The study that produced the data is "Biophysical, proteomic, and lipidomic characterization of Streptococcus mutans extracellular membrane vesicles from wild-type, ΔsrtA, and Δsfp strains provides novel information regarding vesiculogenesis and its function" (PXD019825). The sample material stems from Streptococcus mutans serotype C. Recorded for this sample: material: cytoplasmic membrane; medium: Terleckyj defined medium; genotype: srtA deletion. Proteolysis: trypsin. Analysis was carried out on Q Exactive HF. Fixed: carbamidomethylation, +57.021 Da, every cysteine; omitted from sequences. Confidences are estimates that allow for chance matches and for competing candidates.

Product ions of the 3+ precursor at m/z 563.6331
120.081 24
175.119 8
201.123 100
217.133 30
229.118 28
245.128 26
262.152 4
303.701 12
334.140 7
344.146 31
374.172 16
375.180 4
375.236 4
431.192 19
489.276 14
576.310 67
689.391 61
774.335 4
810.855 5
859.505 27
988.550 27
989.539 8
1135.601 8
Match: DIDIPFEGIISNISR, probability 0.99
Mods: none
Theoretical neutral mass: 1687.8781 Da
Precursor error: -0.4 ppm
Bond coverage: 11 of 14
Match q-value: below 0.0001
Neutral mass: 1687.877 Da
Order taken from the database: D1-I2, I4-P5, G8-I9
Peak labels:
a2: 201.123
y5: 576.310
y6: 689.391
b3: 344.146
b2: 229.118
y9: 988.550
y8: 859.505
y2-17: 245.128
imm(F): 120.081
internal PFEG: 431.192
internal PFE: 374.172
y4: 489.276
y1: 175.119
y10: 1135.601
internal FEG: 334.140
y3: 375.236
y2: 262.152